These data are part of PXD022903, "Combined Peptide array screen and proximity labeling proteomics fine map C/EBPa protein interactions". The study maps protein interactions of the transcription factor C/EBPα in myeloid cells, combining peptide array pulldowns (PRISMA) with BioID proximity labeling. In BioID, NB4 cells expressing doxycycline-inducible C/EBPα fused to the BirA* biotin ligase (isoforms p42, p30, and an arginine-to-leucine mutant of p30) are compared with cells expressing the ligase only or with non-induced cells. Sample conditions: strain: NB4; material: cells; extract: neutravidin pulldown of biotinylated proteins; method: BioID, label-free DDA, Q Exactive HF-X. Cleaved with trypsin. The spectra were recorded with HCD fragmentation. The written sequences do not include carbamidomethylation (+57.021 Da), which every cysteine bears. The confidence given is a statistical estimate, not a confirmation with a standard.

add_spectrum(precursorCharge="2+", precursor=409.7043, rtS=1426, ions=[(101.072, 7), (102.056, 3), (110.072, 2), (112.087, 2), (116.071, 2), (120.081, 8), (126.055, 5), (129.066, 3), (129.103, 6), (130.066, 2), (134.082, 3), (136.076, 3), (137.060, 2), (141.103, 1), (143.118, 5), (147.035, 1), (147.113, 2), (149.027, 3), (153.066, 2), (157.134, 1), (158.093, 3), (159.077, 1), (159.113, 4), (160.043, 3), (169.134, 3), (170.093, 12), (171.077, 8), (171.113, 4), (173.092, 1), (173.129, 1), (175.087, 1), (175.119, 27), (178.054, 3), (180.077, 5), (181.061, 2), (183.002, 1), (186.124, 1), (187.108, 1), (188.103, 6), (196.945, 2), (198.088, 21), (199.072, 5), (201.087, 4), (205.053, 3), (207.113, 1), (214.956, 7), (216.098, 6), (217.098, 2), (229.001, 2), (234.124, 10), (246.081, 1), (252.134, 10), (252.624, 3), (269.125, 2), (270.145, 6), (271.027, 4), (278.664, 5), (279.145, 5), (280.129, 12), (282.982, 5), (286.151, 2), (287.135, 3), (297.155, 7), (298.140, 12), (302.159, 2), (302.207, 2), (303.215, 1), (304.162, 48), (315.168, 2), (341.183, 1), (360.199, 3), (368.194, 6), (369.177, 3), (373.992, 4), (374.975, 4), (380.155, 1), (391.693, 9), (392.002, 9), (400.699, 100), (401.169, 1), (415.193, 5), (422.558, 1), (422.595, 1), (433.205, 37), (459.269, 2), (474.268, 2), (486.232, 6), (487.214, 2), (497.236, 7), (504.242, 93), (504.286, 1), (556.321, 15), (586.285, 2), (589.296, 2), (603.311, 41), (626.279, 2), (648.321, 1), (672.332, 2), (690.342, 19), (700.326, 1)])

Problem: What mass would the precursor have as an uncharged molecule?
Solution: The value is 817.394 Da, the product of (m/z − 1.00728) and 2.

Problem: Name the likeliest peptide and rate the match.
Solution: QSVAEER
P(correct): 0.99

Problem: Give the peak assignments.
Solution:
101.072: a1
102.056: Imm-E
112.087: Imm-R-NH3
143.118: int VA-CO
158.093: y1-NH3
159.113: int SV-CO
171.113: int VA
173.092: int AE-CO
175.119: y1
187.108: int SV
188.103: a2
198.088: b2-H2O
199.072: b2-NH3
201.087: int AE
216.098: b2
252.624: y4++
286.151: y2-H2O
287.135: y2-NH3
297.155: b3-H2O
298.140: b3-NH3
302.159: y5++
304.162: y2
315.168: b3
368.194: b4-H2O
369.177: b4-NH3
400.699: prec-H2O++
415.193: y3-H2O
433.205: y3
486.232: y4-H2O
487.214: y4-NH3
497.236: b5-H2O
504.242: y4
586.285: y5-NH3
603.311: y5
626.279: b6-H2O
672.332: y6-H2O
690.342: y6

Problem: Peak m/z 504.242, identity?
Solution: The peak at m/z 504.242 is assigned to y4, which represents the last 4 residues (AEER), charge 1+.